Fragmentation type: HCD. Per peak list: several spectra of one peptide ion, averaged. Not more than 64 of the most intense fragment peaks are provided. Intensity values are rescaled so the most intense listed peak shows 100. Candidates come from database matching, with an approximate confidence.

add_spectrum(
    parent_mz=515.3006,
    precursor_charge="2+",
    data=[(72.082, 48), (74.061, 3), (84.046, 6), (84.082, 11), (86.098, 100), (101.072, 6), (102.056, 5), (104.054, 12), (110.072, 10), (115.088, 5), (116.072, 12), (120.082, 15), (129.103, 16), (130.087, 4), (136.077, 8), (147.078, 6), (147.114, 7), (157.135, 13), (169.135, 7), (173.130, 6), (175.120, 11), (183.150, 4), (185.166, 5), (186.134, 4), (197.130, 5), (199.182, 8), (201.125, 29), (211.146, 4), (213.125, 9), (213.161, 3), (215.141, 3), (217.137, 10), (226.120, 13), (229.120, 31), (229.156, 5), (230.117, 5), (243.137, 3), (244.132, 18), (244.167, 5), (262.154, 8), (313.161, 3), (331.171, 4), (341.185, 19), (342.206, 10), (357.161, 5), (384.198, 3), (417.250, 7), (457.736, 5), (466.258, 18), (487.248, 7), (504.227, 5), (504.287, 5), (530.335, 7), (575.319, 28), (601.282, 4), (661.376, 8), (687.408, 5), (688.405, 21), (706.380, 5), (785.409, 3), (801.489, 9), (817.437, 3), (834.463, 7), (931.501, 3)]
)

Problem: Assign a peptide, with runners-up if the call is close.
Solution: DLLIALESR, near certain

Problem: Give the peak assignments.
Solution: 175.120 (y1), 262.154 (y2), 504.287 (y4), 575.319 (y5), 688.405 (y6), 801.489 (y7), 229.120 (b2), 342.206 (b3), 244.132 (y4-17^2+), 201.125 (a2), 215.141 (internal-LE-28), 243.137 (internal-LE), 84.046 (imm E-18), 86.098 (imm L/I), 102.056 (imm E)